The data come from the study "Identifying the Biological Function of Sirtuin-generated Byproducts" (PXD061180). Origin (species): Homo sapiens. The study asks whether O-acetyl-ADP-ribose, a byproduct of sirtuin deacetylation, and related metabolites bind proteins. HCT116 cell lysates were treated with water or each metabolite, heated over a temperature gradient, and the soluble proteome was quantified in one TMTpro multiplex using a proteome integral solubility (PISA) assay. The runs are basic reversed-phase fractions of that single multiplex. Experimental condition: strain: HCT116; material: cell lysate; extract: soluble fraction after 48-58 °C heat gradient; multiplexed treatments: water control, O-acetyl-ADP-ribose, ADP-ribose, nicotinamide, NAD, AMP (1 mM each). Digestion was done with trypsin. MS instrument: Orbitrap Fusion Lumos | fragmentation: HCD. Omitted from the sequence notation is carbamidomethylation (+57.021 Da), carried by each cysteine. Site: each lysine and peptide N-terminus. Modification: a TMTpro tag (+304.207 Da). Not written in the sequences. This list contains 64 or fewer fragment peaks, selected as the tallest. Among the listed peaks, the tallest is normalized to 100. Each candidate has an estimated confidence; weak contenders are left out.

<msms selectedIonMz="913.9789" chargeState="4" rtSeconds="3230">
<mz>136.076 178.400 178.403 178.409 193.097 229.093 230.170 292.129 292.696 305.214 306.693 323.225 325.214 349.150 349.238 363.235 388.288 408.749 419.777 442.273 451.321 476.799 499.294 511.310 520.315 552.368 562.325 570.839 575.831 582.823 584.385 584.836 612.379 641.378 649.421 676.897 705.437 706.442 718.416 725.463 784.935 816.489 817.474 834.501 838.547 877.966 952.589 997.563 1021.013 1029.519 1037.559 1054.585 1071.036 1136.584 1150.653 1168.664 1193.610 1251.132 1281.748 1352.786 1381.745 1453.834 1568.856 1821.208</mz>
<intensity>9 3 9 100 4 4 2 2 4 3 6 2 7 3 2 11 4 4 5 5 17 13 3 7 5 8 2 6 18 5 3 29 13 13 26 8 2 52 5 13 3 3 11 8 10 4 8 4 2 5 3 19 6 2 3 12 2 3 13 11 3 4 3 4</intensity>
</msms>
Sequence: HGIILNSEIATN[Deamidated]GETSDTLNNVGYQGPTK
Chance of being right: 0.99
Modified residues: deamidation on N12
Elemental formula: C145[13C]14H256N38[15N]4O55
Mass error: -0.3 ppm
Explained intensity: 74%
Protein match: Leucine-rich repeat flightless-interacting protein 1 (LRRFIP1, Q32MZ4)
Residues: 251-279
Taxon: Homo sapiens
Order not fixed by the main ion series: G13-E14, T15-D17, T18-L19, N21-V22
Fragment ions: 706.44 y4; 584.84 b8++; 649.42 y3; 1054.59 y7; 575.83 b8-H2O++; 451.32 y1; 725.46 b4; 476.80 b6++; 612.38 b3; 641.38 b9++; 1281.75 b9; 1168.66 b8; 363.24 b4++; 817.47 y5-NH3; 1352.79 b10; 838.55 b5; 136.08 Y immonium; 834.50 y5; 952.59 b6; 552.37 y2; 676.90 b10++; 511.31 b7-H2O++; 325.21 y3++; 1071.04 b18-H2O++; 306.69 b3++; 419.78 b5++; 520.32 b7++; 718.42 b11-H2O++; 1029.52 b17++; 442.27 b1; 408.75 y5-H2O++; 1453.83 b11; 997.56 y6; 229.09 int(NN); 877.97 b14++; 1568.86 b12; 584.39 a3; 1037.56 y7-NH3; 1150.65 b8-H2O; 784.94 b12++; 349.15 int(GYQ); 1381.75 y10; 305.21 cleaved tag; 499.29 b2; 816.49 y5-H2O; 1193.61 b20++; 1136.58 b19++; 292.13 int(YQ); 1021.01 b17-NH3++